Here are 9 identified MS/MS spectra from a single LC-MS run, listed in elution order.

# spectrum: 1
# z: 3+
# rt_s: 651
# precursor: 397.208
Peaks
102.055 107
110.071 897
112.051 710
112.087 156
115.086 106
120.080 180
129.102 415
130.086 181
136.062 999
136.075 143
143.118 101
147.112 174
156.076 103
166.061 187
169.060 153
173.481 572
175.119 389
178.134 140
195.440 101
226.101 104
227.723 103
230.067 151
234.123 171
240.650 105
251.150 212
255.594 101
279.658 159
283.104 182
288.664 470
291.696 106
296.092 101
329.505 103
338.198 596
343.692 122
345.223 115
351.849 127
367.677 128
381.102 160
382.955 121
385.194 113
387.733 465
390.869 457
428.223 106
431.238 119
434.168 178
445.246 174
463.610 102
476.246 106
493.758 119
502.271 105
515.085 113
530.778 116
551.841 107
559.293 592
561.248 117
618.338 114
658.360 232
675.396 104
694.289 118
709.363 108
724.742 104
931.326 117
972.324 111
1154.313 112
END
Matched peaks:
| m/z | ion |
|---|---|
| 112.09 | imm(R-NH3) |
| 169.06 | b2-NH3+ |
| 175.12 | y1+ |
| 251.15 | y4-H2O++ |
| 279.66 | y5-H2O++ |
| 283.10 | b3-NH3+ |
| 288.66 | y5++ |
| 338.20 | y6++ |
| 387.73 | y7++ |
| 390.87 | precursor-H2O+++ |
| 445.25 | y8++ |
| 493.76 | y9-NH3++ |
| 502.27 | y9++ |
| 530.78 | y10++ |
| 559.29 | y5-NH3+ |
| 658.36 | y6-NH3+ |
Suggested sequence: QGNDVVGSRTR isolated at M+1, secure, 98%
Organism: Alicyclobacillus acidoterrestris

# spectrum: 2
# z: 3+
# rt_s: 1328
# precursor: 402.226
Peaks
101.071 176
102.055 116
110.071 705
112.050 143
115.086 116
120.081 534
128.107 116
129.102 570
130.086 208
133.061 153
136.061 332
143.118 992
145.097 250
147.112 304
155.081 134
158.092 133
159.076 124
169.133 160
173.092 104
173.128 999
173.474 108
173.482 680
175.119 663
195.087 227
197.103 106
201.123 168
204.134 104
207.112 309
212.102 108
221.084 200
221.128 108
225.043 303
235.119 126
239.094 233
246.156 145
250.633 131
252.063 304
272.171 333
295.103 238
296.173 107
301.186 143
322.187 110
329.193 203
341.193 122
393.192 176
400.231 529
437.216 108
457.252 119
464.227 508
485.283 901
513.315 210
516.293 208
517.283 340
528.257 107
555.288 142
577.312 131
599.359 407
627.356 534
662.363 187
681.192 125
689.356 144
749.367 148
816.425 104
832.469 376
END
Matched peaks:
| m/z | ion |
|---|---|
| 143.12 | a2+ |
| 158.09 | y1-NH3+ |
| 175.12 | y1+ |
| 246.16 | y2+ |
| 329.19 | y3-CH4SO+ |
| 393.19 | y3+ |
| 400.23 | y4-CH4SO+ |
| 464.23 | y4+ |
| 485.28 | y10-CH4SO++ |
| 513.32 | y5-CH4SO+ |
| 517.28 | y10++ |
| 577.31 | y5+ |
| 599.36 | a7+ |
| 627.36 | b7+ |
Suggested sequence: GIGRATALAM[+15.9949]AR isolated at M+1, secure, 99%
Organism: Alicyclobacillus acidoterrestris

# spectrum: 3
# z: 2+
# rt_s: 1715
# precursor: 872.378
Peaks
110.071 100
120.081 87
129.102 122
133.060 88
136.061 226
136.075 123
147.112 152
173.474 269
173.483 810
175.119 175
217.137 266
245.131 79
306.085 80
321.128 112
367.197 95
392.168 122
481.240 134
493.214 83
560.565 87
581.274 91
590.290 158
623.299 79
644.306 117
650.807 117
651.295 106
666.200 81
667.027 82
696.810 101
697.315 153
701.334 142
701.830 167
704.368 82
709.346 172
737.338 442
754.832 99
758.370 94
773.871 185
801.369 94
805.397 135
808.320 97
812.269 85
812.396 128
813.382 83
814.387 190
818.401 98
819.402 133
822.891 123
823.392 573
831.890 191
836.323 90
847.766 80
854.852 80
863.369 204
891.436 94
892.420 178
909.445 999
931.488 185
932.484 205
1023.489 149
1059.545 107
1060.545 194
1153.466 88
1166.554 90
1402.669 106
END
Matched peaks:
| m/z | ion |
|---|---|
| 110.07 | imm(H) |
| 129.10 | y1-H2O+ |
| 136.08 | imm(Y) |
| 147.11 | y1+ |
| 217.14 | a2+ |
| 245.13 | b2+ |
| 367.20 | y3+ |
| 481.24 | y4+ |
| 623.30 | b6-H3PO4+ |
| 644.31 | y5+ |
| 650.81 | y12-H3PO4++ |
| 701.33 | y13-H3PO4++ |
| 701.83 | y13-H3PO4++ isotope |
| 737.34 | b7-H3PO4+ |
| 812.40 | y7+ |
| 823.39 | precursor-H3PO4++ |
| 863.37 | precursor-H2O++ |
| 892.42 | y8-NH3+ |
| 909.45 | y8+ |
| 1023.49 | y9+ |
Suggested sequence: MITAS[+79.9663]HNPPAYNGYK, probable, 95%
Organism: Alicyclobacillus acidoterrestris

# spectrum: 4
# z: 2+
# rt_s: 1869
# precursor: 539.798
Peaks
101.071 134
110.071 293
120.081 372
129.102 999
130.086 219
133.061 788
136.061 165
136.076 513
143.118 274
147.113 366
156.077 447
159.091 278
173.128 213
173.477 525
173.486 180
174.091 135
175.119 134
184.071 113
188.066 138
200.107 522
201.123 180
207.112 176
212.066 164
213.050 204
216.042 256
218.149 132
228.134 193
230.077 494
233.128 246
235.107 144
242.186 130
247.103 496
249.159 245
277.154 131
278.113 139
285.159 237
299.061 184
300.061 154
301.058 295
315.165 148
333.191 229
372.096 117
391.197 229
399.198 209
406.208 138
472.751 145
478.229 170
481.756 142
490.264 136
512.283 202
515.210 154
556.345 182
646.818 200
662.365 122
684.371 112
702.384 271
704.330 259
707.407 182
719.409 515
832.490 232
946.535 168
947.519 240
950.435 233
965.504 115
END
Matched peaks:
| m/z | ion |
|---|---|
| 133.06 | y1+ |
| 136.08 | imm(Y) |
| 230.08 | y2-NH3+ |
| 242.19 | b2+ |
| 247.10 | y2+ |
| 315.17 | internal SLN |
| 391.20 | internal LNY |
| 478.23 | internal SLNY |
| 556.35 | b5+ |
| 702.38 | b6-NH3+ |
| 719.41 | b6+ |
| 832.49 | b7+ |
| 946.54 | b8+ |
| 965.50 | y8+ |
Suggested sequence: IKSLNYLNN, secure, 99%
Organism: Alicyclobacillus acidoterrestris

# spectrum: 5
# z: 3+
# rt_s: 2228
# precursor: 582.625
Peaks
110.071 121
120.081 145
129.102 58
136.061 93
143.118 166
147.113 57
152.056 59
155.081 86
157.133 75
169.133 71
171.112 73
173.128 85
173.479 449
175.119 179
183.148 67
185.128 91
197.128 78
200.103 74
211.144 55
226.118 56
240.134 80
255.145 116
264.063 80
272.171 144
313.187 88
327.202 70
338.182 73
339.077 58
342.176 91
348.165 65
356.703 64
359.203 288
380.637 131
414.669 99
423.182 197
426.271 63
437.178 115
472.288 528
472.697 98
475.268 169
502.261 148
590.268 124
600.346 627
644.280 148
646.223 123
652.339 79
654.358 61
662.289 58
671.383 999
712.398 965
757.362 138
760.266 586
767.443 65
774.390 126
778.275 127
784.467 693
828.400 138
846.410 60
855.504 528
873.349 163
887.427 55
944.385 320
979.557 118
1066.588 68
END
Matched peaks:
| m/z | ion |
|---|---|
| 110.07 | imm(H) |
| 157.13 | internal IA-CO |
| 175.12 | y1+ |
| 185.13 | internal IA |
| 200.10 | internal AQ |
| 255.15 | y2-NH3+ |
| 272.17 | y2+ |
| 313.19 | internal IAQ |
| 342.18 | y3-NH3+ |
| 359.20 | y3+ |
| 426.27 | internal IAQI |
| 472.29 | y4+ |
| 600.35 | y5+ |
| 654.36 | y6-NH3+ |
| 671.38 | y6+ |
| 767.44 | y7-NH3+ |
| 784.47 | y7+ |
| 855.50 | y8+ |
Suggested sequence: MS[+79.9663]HVQNIAIAQISPR isolated at M+1, secure, 98%
Organism: Alicyclobacillus acidoterrestris

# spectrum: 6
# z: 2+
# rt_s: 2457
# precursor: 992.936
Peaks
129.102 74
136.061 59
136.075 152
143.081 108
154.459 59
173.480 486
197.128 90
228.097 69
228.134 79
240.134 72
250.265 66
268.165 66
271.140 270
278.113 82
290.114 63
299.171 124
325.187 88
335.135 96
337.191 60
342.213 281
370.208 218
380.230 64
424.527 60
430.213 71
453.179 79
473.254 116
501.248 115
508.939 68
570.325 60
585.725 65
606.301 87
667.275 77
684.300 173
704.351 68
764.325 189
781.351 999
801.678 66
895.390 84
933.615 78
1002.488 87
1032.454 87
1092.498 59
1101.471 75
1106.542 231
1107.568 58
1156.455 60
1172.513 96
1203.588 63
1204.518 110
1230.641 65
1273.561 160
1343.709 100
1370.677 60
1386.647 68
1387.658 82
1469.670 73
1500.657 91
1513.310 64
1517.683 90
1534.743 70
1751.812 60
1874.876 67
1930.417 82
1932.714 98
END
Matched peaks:
| m/z | ion |
|---|---|
| 136.08 | imm(Y) |
| 143.08 | b2+ |
| 228.13 | internal AGV |
| 271.14 | b4+ |
| 278.11 | internal YN |
| 299.17 | internal AAGV |
| 335.14 | y3-H2O+ |
| 342.21 | a5+ |
| 370.21 | b5+ |
| 473.25 | a6+ |
| 501.25 | b6+ |
| 667.28 | y6-NH3+ |
| 684.30 | y6+ |
| 764.33 | y7-NH3+ |
| 781.35 | y7+ |
| 895.39 | y8+ |
| 1032.45 | y9+ |
| 1101.47 | y10-H3PO4+ |
| 1106.54 | b12-H3PO4+ |
| 1172.51 | y11-H3PO4+ |
| 1203.59 | b13-H3PO4+ |
| 1204.52 | b12+ |
| 1273.56 | y12-H3PO4+ |
| 1386.65 | y13-H3PO4+ |
| 1387.66 | y13-H3PO4+ isotope |
| 1469.67 | b15+ |
| 1517.68 | y14-H3PO4+ |
| 1534.74 | b16-H3PO4+ |
Suggested sequence: AAAGVMITAS[+79.9663]HNPPAYNGY, probable, 95%; AAAGVMIT[+79.9663]ASHNPPAYNGY, outside chance, 5%
Organism: Alicyclobacillus acidoterrestris

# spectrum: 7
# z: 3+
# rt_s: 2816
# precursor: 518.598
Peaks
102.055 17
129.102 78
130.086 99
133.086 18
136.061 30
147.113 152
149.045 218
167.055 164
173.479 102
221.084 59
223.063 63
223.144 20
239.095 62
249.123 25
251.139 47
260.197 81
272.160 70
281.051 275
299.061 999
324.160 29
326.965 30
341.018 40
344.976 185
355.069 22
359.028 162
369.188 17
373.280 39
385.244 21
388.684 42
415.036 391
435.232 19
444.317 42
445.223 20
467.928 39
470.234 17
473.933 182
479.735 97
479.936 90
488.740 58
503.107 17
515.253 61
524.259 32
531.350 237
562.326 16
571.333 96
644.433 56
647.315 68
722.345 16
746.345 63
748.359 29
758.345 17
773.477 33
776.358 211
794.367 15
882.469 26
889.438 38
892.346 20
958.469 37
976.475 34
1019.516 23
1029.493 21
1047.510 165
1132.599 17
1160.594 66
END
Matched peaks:
| m/z | ion |
|---|---|
| 102.06 | imm(E) |
| 129.10 | y1-H2O+ |
| 130.09 | y1-NH3+ |
| 147.11 | y1+ |
| 260.20 | y2+ |
| 373.28 | y3+ |
| 444.32 | y4+ |
| 531.35 | y5+ |
| 562.33 | y10-H2O++ |
| 571.33 | y10++ |
| 644.43 | y6+ |
| 773.48 | y7+ |
Suggested sequence: MS[+79.9663]IRPDEISALIK isolated at M+1, secure, 99%
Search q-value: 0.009; Organism: Alicyclobacillus acidoterrestris

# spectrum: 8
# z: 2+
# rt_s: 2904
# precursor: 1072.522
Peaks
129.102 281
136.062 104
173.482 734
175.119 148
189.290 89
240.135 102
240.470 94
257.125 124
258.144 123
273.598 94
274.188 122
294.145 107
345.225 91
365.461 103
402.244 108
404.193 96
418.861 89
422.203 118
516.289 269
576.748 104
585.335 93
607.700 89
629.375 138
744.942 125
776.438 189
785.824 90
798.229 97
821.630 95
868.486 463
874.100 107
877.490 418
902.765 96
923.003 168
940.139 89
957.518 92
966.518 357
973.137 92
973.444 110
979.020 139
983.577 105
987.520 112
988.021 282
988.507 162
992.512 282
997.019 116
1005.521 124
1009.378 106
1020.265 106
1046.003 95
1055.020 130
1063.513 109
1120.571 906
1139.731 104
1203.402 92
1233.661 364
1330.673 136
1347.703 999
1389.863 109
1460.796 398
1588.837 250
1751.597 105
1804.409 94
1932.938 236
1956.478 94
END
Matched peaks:
| m/z | ion |
|---|---|
| 175.12 | y1+ |
| 257.13 | internal QQ |
| 274.19 | y2+ |
| 402.24 | y3+ |
| 516.29 | y4+ |
| 629.38 | y5+ |
| 776.44 | y6+ |
| 877.49 | y7+ |
| 923.00 | y15++ |
| 957.52 | y16-H3PO4++ |
| 992.51 | y8+ |
| 1063.51 | precursor-NH3++ |
| 1120.57 | y9+ |
| 1233.66 | y10+ |
| 1330.67 | y11-NH3+ |
| 1347.70 | y11+ |
| 1460.80 | y12+ |
| 1588.84 | y13+ |
Suggested sequence: MS[+79.9663]KQQINIQDTFLNQVR isolated at M+1, secure, 99%
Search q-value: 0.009; Organism: Alicyclobacillus acidoterrestris

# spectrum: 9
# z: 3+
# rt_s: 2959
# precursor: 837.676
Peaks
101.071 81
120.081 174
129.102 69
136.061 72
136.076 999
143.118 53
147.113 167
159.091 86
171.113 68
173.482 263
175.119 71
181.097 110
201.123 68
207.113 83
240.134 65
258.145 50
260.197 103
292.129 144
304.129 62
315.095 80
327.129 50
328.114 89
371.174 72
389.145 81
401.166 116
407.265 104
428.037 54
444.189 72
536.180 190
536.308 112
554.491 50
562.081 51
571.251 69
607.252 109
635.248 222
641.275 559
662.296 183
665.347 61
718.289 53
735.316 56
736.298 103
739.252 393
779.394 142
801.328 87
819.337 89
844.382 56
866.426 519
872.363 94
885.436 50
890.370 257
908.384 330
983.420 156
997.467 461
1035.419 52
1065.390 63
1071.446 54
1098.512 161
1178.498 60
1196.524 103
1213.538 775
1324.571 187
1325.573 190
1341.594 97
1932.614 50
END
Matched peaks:
| m/z | ion |
|---|---|
| 101.07 | imm(Q) |
| 120.08 | imm(F) |
| 129.10 | y1-H2O+ |
| 136.08 | imm(Y) |
| 147.11 | y1+ |
| 260.20 | y2+ |
| 292.13 | internal YQ |
| 389.15 | b4-H2O+ |
| 407.27 | y3+ |
| 536.18 | b5-H2O+ |
| 536.31 | y4+ |
| 635.25 | b6-H2O+ |
| 662.30 | y11-H2O++ |
| 665.35 | y5+ |
| 736.30 | b7-H3PO4+ |
| 779.39 | y6+ |
| 866.43 | y7+ |
| 908.38 | b9-H3PO4+ |
| 997.47 | y8+ |
| 1071.45 | b10-H3PO4+ |
| 1098.51 | y9+ |
| 1196.52 | y10-NH3+ |
| 1213.54 | y10+ |
| 1324.57 | y11-NH3+ |
| 1325.57 | y11-NH3+ isotope |
| 1341.59 | y11+ |
Suggested sequence: DSFGM[+15.9949]VT[+79.9663]TAYQN[+0.9840]TMSNEEFLK isolated at M+1, probable, 90%
Organism: Alicyclobacillus acidoterrestris

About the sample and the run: Biological source: Alicyclobacillus acidoterrestris. Sample details: material: cells; medium: AAM medium. Peptides were generated by digestion with trypsin. The instrument in this experiment was Q Exactive HF; ions were fragmented by HCD.